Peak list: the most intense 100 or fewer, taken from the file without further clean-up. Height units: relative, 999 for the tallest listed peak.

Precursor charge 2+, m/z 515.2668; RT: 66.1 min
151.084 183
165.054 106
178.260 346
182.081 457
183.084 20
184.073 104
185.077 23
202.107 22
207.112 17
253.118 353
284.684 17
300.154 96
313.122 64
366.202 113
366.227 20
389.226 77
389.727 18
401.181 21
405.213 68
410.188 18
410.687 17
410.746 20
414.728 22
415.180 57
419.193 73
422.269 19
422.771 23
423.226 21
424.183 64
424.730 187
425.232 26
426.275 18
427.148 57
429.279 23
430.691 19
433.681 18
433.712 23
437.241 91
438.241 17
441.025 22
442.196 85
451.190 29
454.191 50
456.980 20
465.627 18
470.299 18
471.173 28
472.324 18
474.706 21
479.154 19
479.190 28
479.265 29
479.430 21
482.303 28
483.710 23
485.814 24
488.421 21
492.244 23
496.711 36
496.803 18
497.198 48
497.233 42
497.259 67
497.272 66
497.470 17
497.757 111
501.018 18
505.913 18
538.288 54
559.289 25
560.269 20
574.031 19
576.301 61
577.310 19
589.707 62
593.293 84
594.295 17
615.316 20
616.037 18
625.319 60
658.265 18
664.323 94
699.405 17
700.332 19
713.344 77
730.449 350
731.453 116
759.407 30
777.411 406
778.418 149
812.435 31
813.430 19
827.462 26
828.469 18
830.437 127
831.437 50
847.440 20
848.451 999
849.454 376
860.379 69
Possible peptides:
#1 YQLSTALAY	high
Modified residues: none
Theoretical neutral mass: 1028.5179 Da
Matched intensity: 49%
Bonds covered: 6 of 8
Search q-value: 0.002
Fragment assignments:
b(8): 848.451
y(1): 182.081
b(7): 777.411
b(8)+i: 849.454
y(2): 253.118
b(7)+i: 778.418
b(8)-H2O: 830.437
y(3): 366.202
b(6): 664.323
y(4): 437.241
b(5): 593.293
b(3): 405.213
y(6): 625.319
y(5): 538.288
b(8)-H2O+i: 831.437
b(7)-H2O: 759.407
b(4): 492.244
y(1)+i: 183.084
b(5)+i: 594.295
y(4)+i: 438.241

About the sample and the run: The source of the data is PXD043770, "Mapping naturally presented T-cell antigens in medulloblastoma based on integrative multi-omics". This sample is of Homo sapiens origin. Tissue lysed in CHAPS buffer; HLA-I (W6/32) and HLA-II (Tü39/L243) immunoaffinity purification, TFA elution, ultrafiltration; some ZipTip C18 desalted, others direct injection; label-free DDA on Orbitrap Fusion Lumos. Sample details: material: brain tumor tissue; clinical group: medulloblastoma; extract: HLA class I immunoprecipitation (W6/32). Protease treatment was omitted before the peptides were measured. Mass spectrometer: Orbitrap Fusion Lumos. Fragmentation method: CID.